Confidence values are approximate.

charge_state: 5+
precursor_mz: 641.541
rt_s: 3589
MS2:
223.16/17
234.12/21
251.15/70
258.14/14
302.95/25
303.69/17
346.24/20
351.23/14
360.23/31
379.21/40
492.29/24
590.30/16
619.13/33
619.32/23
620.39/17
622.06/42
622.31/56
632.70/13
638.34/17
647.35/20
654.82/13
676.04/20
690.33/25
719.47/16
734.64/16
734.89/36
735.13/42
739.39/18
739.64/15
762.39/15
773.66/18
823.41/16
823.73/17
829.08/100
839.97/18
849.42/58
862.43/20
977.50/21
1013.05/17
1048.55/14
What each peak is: [(647.35, "y_5+"), (762.39, "y_6+"), (849.42, "y_7+"), (977.50, "y_8+"), (1048.55, "y_9+"), (590.30, "y_10++"), (654.82, "y_11++"), (690.33, "y_12++"), (829.08, "y_21+++"), (251.15, "b_2+"), (379.21, "b_3+"), (492.29, "b_4+"), (620.39, "b_5+"), (360.23, "b_6++"), (632.70, "b_16+++"), (1013.05, "b_17++"), (258.14, "y_2-NH3+"), (351.23, "b_6-H2O++"), (223.16, "a_2+")]
Ranking:
#1 LHQLKVPTKRPTDYFAEMAKSDLQMQK (prob. 99%)
Modifications: none | Calculated monoisotopic mass: 3202.6631 Da | Intensity explained: 52% | Cleavages seen: 13 of 26 | Measured neutral mass: 3202.669 Da | Order not shown by the fragments: L1-H2, P7-F15, L23-K27

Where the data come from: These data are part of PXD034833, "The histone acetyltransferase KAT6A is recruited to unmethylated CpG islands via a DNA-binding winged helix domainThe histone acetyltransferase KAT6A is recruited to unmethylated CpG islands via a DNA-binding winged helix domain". The sample material stems from Homo sapiens. Sample conditions: strain: HEK293; material: cells; extract: FLAG immunoprecipitation. Digestion enzyme: trypsin. Measured on Q Exactive HF (HCD).